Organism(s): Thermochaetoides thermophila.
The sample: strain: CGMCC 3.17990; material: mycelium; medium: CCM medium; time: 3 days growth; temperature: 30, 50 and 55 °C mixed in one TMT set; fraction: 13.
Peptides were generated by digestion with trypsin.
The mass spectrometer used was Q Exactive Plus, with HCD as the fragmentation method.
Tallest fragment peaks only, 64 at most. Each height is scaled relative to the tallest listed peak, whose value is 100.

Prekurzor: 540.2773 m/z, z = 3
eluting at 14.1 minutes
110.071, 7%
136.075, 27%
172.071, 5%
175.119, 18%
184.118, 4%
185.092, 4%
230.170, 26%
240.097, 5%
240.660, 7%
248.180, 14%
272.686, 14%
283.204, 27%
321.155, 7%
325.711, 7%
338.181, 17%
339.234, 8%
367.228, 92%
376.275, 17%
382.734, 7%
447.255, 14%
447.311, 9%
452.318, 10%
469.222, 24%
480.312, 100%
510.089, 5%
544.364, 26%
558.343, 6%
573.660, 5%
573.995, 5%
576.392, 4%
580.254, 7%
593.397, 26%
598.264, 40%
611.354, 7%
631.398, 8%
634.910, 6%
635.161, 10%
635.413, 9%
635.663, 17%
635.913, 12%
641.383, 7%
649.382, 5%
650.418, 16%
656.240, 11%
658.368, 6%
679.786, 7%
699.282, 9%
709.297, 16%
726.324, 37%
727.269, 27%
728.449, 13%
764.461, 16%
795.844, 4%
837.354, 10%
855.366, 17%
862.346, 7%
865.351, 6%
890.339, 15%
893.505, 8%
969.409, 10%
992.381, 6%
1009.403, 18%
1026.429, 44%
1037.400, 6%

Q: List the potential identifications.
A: [TMT6plex]-HLIGNEQEMYR (0.99)

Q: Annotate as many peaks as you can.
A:
- 110.071: imm H
- 136.075: imm Y
- 172.071: internal GN
- 175.119: y1
- 184.118: b1++
- 230.170: intact tag
- 240.660: b2++
- 321.155: y2-NH3
- 325.711: b4++
- 338.181: y2
- 339.234: a1
- 367.228: b1
- 382.734: b5++
- 447.255: b6++
- 452.318: a2
- 469.222: y3
- 480.312: b2
- 580.254: y4-H2O
- 593.397: b3
- 598.264: y4
- 650.418: b4
- 709.297: y5-NH3
- 726.324: y5
- 764.461: b5
- 837.354: y6-H2O
- 855.366: y6
- 893.505: b6
- 969.409: y7
- 1009.403: y8-NH3
- 1026.429: y8

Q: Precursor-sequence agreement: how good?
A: Calculated m/z: 540.2785; error: -2.2 ppm.

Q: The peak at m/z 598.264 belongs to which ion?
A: For m/z 598.264, the assignment is y4: the last 4 residues (EMYR), charge 1+.